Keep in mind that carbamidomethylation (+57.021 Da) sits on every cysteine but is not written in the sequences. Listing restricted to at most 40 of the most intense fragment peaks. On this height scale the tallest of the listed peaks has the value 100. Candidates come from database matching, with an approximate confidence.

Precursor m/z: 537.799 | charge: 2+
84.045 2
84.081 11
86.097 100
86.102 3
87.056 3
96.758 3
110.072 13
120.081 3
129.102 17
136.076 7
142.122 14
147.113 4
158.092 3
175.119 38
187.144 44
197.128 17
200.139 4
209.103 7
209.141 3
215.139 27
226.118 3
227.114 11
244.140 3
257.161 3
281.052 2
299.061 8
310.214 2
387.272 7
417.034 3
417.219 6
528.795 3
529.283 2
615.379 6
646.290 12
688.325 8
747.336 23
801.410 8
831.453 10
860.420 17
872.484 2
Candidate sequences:
  SRSEVELVR: 0.99
Mods: none
Monoisotopic mass: 1073.5829 Da
Intensity explained: 44%
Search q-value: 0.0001
Source protein: GMP reductase (TRIADDRAFT_63276, B3RVD3)
Residues: 26-34
Fragment ions:
* 175.12 = y1
* 387.27 = y3
* 615.38 = y5
* 831.45 = y7
* 244.14 = b2
* 688.33 = b6
* 801.41 = b7
* 158.09 = y1-NH3
* 257.16 = y2-NH3
* 227.11 = b2-NH3
* 528.80 = prec-H2O^2
* 529.28 = prec-NH3^2
* 84.05 = imm(E-H2O)
* 86.10 = imm(L/I)

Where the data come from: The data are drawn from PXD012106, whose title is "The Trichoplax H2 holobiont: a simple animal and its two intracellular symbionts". The sample was prepared from Trichoplax sp. H2. Experimental condition: material: whole animals. The protein sample was treated with trypsin for digestion. MS2 spectra: HCD, acquired on Q Exactive.